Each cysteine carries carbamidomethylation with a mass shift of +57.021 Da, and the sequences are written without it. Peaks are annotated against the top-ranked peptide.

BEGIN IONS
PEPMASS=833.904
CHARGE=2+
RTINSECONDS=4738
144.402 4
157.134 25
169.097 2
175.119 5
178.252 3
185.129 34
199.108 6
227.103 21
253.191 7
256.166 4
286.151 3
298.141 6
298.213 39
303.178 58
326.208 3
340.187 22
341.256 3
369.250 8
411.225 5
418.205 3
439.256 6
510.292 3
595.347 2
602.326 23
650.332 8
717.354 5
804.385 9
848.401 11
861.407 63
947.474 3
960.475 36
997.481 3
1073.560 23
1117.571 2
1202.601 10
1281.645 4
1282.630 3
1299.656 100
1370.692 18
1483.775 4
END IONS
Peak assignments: 175.119: y1, 848.401: y8, 947.474: y9, 1117.571: y11
Matches:
- EFAAMGLVPGGAYNNR (likely, 65%)

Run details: Material from Moorella thermoacetica ATCC 39073 was analysed. The sample: strain: ATCC 39073. The digest was prepared with trypsin. Fragment spectra were generated by HCD and measured on Orbitrap Fusion Lumos.